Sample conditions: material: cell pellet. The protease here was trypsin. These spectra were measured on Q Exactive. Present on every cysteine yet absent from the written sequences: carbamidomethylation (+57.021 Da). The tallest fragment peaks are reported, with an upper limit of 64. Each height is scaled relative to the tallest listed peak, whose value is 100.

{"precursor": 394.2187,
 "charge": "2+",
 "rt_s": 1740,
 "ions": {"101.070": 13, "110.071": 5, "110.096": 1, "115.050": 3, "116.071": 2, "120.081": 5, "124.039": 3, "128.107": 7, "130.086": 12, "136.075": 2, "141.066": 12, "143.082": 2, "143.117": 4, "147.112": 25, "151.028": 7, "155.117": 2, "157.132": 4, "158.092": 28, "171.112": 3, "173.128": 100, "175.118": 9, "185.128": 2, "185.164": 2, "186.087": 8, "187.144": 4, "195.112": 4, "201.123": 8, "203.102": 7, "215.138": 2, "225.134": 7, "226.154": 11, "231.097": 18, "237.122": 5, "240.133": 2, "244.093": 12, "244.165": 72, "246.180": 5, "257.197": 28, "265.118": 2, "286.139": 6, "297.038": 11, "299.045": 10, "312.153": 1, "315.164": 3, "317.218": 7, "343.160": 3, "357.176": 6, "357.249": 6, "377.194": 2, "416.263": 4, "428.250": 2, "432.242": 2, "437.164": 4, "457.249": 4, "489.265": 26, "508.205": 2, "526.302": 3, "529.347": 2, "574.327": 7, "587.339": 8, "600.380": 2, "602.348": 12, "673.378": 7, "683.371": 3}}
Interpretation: NALGDAVK
Probability: 0.99
Chemical formula: C33H58N10O12
Calculated mass: 786.4236 Da
Precursor error: -0.9 ppm
Matched intensity: 27%
Backbone bonds with an ion: 7 of 7
Peak labels: 158.092 (a_2); 489.265 (y_5); 147.112 (y_1); 130.086 (y_1-NH3); 244.093 (int GDA); 602.348 (y_6); 186.087 (b_2); 673.378 (y_7); 317.218 (y_3); 357.176 (int ALGD); 286.139 (int LGD); 246.180 (y_2); 343.160 (int GDAV); 432.242 (y_4)